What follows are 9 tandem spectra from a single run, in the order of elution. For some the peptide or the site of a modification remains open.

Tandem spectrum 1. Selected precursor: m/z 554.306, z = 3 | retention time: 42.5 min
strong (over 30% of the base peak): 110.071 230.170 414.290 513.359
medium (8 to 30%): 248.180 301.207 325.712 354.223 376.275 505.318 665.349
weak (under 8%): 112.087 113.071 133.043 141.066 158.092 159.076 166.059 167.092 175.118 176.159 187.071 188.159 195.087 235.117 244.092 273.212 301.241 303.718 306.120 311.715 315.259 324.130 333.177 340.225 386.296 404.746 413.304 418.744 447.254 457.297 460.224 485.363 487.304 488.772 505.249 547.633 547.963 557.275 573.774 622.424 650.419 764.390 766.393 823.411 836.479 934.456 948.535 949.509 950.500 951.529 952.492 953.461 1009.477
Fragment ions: 376.275 [y1], 505.318 [y2], 665.349 [y3], 333.177 [y3(2+)], 766.393 [y4], 823.411 [y5], 1009.477 [y7], 573.774 [y8(2+)], 301.207 [b1], 414.290 [b2], 513.359 [b3], 650.419 [b4], 325.712 [b4(2+)], 354.223 [b5(2+)], 836.479 [b6], 418.744 [b6(2+)], 447.254 [b7(2+)], 487.304 [y2-H2O], 934.456 [y6-H2O], 488.772 [b8-H2O(2+)], 273.212 [a1], 386.296 [a2], 485.363 [a3], 622.424 [a4], 547.633 [precursor-H2O(3+)], 547.963 [precursor-NH3(3+)], 141.066 [internal GT-H2O], 159.076 [internal GT], 167.092 [internal HG-CO], 187.071 [internal GE], 195.087 [internal HG], 244.092 [internal GEG], 306.120 [internal HGE-H2O], 324.130 [internal HGE], 110.071 [imm(H)], 133.043 [imm(C(cam))], 230.170 [tag ion]
Likeliest peptide: [+229.1629]-ALVHGEGTC[+57.0215]EK[+229.1629] at M+2 (99%)
Bond coverage: 10 of 10
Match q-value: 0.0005
Protein: Insulin-like growth factor-binding protein 2 (IGFBP2, P13384)
Measured neutral mass: 1659.896 Da (M+2 peak)
Order not fixed by the main ion series: none

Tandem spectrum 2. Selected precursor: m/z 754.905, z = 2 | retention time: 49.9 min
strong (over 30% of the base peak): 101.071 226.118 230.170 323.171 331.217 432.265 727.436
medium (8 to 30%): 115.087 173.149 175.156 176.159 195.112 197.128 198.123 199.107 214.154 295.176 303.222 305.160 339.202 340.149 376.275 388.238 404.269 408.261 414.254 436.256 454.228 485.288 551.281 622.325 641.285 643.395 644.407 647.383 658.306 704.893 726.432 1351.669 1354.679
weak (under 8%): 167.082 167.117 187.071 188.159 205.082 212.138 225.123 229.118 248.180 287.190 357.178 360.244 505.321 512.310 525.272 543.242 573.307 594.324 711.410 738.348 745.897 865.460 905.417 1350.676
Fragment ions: 376.275 [y1], 505.321 [y2], 865.460 [y5], 573.307 [b2], 905.417 [b5], 745.897 [precursor-H2O(2+)], 230.170 [tag ion]
Likeliest peptide: [+229.1629]-DK[+100.0160]ATC[+57.0215]VEK[+229.1629] (35%)
Measured neutral mass: 1507.795 Da

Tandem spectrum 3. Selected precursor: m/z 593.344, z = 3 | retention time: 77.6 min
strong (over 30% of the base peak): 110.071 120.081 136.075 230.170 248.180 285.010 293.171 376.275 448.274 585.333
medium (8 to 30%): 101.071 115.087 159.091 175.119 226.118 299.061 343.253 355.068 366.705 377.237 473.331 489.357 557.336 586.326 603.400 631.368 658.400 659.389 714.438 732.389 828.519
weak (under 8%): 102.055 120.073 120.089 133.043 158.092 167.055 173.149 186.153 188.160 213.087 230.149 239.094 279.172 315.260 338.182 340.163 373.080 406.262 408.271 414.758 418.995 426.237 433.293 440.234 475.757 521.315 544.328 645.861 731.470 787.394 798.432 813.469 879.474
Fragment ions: 376.275 [y1], 489.357 [y2], 603.400 [y3], 731.470 [y4], 828.519 [y5], 414.758 [y5(2+)], 377.237 [b1], 448.274 [b2], 585.333 [b3], 293.171 [b3(2+)], 732.389 [b4], 366.705 [b4(2+)], 879.474 [b5], 440.234 [b5(2+)], 475.757 [b6(2+)], 714.438 [y4-NH3], 557.336 [a3], 226.118 [internal PQ], 340.163 [internal PQN], 101.071 [imm(Q)], 110.071 [imm(H)], 120.081 [imm(F)], 230.170 [tag ion]
Likeliest peptide: [+229.1629]-FAHFFAPQNLK[+229.1629] (99%)
Bond coverage: 10 of 10
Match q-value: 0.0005
Protein: Inter-alpha-trypsin inhibitor heavy chain H1 (ITIH1, Q0VCM5)
Measured neutral mass: 1777.010 Da
Order not fixed by the main ion series: none

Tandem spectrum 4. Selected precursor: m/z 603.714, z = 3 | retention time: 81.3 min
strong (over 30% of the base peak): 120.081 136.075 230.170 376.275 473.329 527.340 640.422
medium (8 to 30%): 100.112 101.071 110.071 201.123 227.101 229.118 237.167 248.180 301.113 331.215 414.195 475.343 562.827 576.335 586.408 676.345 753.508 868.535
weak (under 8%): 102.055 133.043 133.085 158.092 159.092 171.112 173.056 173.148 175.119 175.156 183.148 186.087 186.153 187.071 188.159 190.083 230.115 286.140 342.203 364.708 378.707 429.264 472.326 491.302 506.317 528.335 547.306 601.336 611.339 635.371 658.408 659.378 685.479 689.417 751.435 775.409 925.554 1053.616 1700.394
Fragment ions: 376.275 [y1], 473.329 [y2], 237.167 [y2(2+)], 586.408 [y3], 685.479 [y4], 331.215 [b1], 527.340 [b3], 640.422 [b4], 753.508 [b5], 868.535 [b6], 925.554 [b7], 1053.616 [b8], 286.140 [internal LN[+0.9840]G], 301.113 [internal N[+0.9840]GQ], 342.203 [internal ILN[+0.9840]], 414.195 [internal LN[+0.9840]GQ], 101.071 [imm(Q)], 230.170 [tag ion]
Likeliest peptide: [+229.1629]-TPVILN[+0.9840]GQAVLPK[+229.1629] (99%)
Bond coverage: 11 of 12
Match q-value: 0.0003
Protein: Complement factor H (CFH, Q28085)
Measured neutral mass: 1808.120 Da
Order not fixed by the main ion series: P2-V3

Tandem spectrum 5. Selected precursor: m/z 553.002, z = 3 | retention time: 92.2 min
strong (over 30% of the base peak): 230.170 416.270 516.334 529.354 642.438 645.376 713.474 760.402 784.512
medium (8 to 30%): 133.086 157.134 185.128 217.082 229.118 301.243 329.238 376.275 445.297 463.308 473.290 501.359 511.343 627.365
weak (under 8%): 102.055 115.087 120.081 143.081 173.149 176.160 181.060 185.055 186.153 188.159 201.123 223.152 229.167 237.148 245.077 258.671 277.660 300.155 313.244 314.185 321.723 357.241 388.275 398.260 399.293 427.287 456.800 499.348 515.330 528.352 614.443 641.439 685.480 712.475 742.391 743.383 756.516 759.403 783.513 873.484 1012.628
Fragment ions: 376.275 [y1], 445.297 [y2], 223.152 [y2(2+)], 516.334 [y3], 258.671 [y3(2+)], 645.376 [y4], 760.402 [y5], 873.484 [y6], 329.238 [b1], 416.270 [b2], 529.354 [b3], 642.438 [b4], 713.474 [b5], 784.512 [b6], 1012.628 [b8], 427.287 [y2-H2O], 627.365 [y4-H2O], 314.185 [y4-H2O(2+)], 742.391 [y5-H2O], 743.383 [y5-NH3], 398.260 [b2-H2O], 511.343 [b3-H2O], 301.243 [a1], 388.275 [a2], 501.359 [a3], 614.443 [a4], 685.480 [a5], 756.516 [a6], 115.087 [internal AA-CO], 143.081 [internal AA], 157.134 [internal LA-CO], 185.128 [internal LA], 201.123 [internal SI], 217.082 [internal DE-CO], 229.118 [internal ID], 245.077 [internal DE], 300.155 [internal AID], 102.055 [imm(E)], 230.170 [tag ion]
Likeliest peptide: [+229.1629]-VSILAAIDEAS[-18.0106]K[+229.1629] (90%)
Bond coverage: 11 of 11
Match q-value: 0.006
Protein: Apolipoprotein A-I (APOA1, P15497)
Measured neutral mass: 1655.984 Da
Order not fixed by the main ion series: none

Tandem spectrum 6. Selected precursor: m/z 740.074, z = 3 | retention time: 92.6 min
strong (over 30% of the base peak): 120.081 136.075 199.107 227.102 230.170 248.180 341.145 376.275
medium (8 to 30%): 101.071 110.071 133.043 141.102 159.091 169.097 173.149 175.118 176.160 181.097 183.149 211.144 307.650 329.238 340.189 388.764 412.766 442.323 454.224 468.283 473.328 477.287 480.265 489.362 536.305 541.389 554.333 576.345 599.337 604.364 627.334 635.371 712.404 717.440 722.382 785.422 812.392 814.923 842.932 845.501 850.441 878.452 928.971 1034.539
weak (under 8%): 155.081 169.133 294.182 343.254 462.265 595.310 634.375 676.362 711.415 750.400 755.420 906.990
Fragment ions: 376.275 [y1], 489.362 [y2], 343.254 [b1], 604.364 [b3], 717.440 [b4], 845.501 [b5], 928.971 [y14-H2O(2+)], 101.071 [imm(Q)], 120.081 [imm(F)], 133.043 [imm(C(cam))], 136.075 [imm(Y)], 230.170 [tag ion]
Likeliest peptide: [+229.1629]-LFNIQTYC[+57.0215]AGPAYLK[+229.1629] at M+1 (45%)
Measured neutral mass: 2217.200 Da (M+1 peak)

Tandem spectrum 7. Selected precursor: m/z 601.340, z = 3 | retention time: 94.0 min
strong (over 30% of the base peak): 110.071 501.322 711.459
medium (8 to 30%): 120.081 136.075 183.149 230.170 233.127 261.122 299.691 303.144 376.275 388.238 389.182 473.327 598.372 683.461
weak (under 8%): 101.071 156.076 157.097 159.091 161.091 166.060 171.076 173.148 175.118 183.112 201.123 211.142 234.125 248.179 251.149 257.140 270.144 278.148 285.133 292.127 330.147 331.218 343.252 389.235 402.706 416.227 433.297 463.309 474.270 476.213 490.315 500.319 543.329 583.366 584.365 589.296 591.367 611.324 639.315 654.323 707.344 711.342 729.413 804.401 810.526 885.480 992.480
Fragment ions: 303.144 [y2], 416.227 [y3], 707.344 [y5], 804.401 [y6], 402.706 [y6(2+)], 992.480 [y8], 331.218 [b1], 388.238 [b2], 501.322 [b3], 598.372 [b4], 711.459 [b5], 810.526 [b6], 285.133 [y2-H2O], 473.327 [a3], 683.461 [a5], 183.112 [internal VT-H2O], 183.149 [internal IP-CO], 201.123 [internal VT], 211.142 [internal IP], 233.127 [internal PY-CO], 251.149 [internal IH], 261.122 [internal PY], 292.127 [internal YQ], 389.182 [internal PYQ], 476.213 [internal SPYQ], 101.071 [imm(Q)], 110.071 [imm(H)], 120.081 [imm(F)], 136.075 [imm(Y)], 230.170 [tag ion]
Likeliest peptide: [+229.1629]-TGIPIVTSPYQIHF (99%)
Bond coverage: 10 of 13
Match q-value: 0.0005
Protein: Complement C3 (C3, Q2UVX4)
Measured neutral mass: 1800.998 Da
Order not fixed by the main ion series: T7-S8, Y10-Q11, H13-F14

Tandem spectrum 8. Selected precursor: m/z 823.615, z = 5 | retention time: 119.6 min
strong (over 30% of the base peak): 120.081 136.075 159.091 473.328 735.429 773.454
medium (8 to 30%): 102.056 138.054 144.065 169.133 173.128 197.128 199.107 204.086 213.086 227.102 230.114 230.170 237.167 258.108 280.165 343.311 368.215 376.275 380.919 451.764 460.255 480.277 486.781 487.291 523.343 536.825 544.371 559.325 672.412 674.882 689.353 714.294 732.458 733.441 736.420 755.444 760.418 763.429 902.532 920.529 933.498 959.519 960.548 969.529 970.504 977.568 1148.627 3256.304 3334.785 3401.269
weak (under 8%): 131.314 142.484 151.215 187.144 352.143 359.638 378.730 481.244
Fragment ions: 376.275 [y1], 523.343 [y2], 735.429 [y4], 368.215 [y4(2+)], 969.529 [y6], 460.255 [b2], 559.325 [b3], 672.412 [b4], 773.454 [b5], 920.529 [b6], 1148.627 [b8], 755.444 [b5-H2O], 902.532 [b6-H2O], 199.107 [internal PE-CO], 213.086 [internal DP], 227.102 [internal PE], 102.056 [imm(E)], 120.081 [imm(F)], 136.075 [imm(Y)], 230.170 [tag ion]
Likeliest peptide: [+229.1629]-ETVLTFIDPEGSEVDM[+15.9949]VEENDYTGIISFPDFK[+229.1629] at M+3 (65%); else [+229.1629]-ETVLTFIDP[+15.9949]EGSEVDMVEENDYTGIISFPDFK[+229.1629] at M+3 (15%)
Protein: Complement component 5 (C5, A0A0F6QMJ3)
Measured neutral mass: 4113.039 Da (M+3 peak)

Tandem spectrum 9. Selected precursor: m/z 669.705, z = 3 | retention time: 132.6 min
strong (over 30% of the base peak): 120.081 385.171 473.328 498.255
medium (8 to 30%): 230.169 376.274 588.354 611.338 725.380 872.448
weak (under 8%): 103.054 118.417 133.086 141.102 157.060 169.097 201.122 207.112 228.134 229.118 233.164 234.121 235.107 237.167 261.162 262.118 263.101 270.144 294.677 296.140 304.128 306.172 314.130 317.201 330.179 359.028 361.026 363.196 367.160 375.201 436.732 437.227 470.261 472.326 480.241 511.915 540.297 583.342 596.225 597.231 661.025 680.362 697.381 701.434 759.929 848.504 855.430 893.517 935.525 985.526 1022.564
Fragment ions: no ion series assigned
Likeliest peptide: unassigned
Measured neutral mass: 2006.093 Da

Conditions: Source organism: Bos taurus. Protein digestion was performed with trypsin. Mass spectrometer used: Q Exactive Plus.